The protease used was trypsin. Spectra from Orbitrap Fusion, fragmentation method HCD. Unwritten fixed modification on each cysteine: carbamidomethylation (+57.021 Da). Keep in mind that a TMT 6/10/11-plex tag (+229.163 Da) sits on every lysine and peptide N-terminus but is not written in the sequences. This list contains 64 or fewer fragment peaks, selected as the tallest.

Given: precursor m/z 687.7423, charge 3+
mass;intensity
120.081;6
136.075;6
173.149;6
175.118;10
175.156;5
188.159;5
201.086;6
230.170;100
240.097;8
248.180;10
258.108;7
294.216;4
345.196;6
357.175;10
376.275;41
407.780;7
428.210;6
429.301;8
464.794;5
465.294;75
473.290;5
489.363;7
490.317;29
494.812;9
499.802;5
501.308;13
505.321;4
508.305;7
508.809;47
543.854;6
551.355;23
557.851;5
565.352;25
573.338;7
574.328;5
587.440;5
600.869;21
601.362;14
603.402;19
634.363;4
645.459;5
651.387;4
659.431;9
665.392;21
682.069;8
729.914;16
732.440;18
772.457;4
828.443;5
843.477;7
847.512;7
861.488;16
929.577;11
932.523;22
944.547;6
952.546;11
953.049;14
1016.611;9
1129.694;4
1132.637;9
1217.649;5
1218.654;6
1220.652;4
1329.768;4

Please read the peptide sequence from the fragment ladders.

Since the precursor at m/z 687.7423 has charge 3+, its neutral mass is 2060.205 Da.

y series, reading in from the C-terminus, initial value water plus a proton (19.018):
y1 376.275: +357.257 = K(+229.16)
y2 490.317: +114.042 = N
y3 603.402: +113.085 = L/I
y4 732.440: +129.038 = E
y5 861.488: +129.048 = E
y6 932.523: +71.035 = A
y8 1132.637: +200.114 = possibly L/I + S, or T + V
Delta mass, final y ion to intact peptide (MH+): 928.58 = an unread stretch

We read the b series from the N-terminus, starting from a proton (1.007):
b(n) 929.577: +928.570 = an unread stretch
b(n) 1016.611: +87.034 = S
b(n) 1129.694: +113.083 = L/I
b(n) 1329.768: +200.074 = possibly A + E

Reading, N- to C-terminus: [gap 928.570]SLAEELNK (unresolved stretches are given as masses). I and L are not distinguished.

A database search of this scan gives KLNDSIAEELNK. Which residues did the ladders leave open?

928.570 = [+229.1629]-K[+229.1629]LND (calculated 928.575)
Total: 2060.209 Da calculated, 2060.205 Da from the precursor.

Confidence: very strong
Assignments: y1 (376.275); y2 (490.317); y3 (603.402); y4 (732.440); y5 (861.488); y6 (932.523); y8 (1132.637); b1^2+ (294.216); b3^2+ (407.780); b4 (929.577); b4^2+ (465.294); b5 (1016.611); b5^2+ (508.809); b6 (1129.694); b6^2+ (565.352); b7^2+ (600.869); b8 (1329.768); b8^2+ (665.392); b9^2+ (729.914); b11^2+ (843.477); y2-NH3 (473.290); b5-H2O^2+ (499.802); p-NH3^3+ (682.069); internal AE (201.086); internal ELN (357.175); intact tag (230.170)